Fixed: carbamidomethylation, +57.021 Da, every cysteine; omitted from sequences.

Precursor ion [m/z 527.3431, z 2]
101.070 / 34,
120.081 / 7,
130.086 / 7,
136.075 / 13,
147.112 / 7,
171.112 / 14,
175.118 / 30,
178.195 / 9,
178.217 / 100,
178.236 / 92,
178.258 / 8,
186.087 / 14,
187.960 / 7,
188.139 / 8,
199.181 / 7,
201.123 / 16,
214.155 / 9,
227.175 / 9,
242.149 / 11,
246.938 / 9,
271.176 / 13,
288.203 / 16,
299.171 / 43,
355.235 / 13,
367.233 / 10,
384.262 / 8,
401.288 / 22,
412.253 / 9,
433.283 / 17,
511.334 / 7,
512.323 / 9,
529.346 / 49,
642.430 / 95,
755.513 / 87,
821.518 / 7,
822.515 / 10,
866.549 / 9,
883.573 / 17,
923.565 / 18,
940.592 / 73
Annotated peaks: y1 +R at 175.118 | y2 +L at 288.203 | y3 +I at 401.288 | y4 +Q at 529.346 | y5 +I at 642.430 | y6 +L at 755.513 | y7 +Q at 883.573 | y8 +G at 940.592 | b2 +LG at 171.112 | b3 +Q at 299.171 | b4 +L at 412.253 | y3-NH3 at 384.262 | y4-H2O at 511.334 | y4-NH3 at 512.323 | y7-NH3 at 866.549 | y8-NH3 at 923.565 | a3 at 271.176 | internal-GQ at 186.087 | internal-LI-CO at 199.181 | internal-QL-CO at 214.155 | internal-LI at 227.175 | internal-QL at 242.149 | internal-QLI at 355.235 | imm. Q at 101.070
Assignment: LGQLIQILR [50%]; alternatively LGQLLQILR [50%]
Measured neutral mass: 1052.672 Da

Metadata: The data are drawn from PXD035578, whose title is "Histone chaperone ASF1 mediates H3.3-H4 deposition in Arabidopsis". Species sampled: Arabidopsis thaliana. The sample: strain: Col-0; method: IP-MS, 140 min gradient, Orbitrap. Proteins were subjected to digestion with trypsin. Fragment ions were generated by HCD.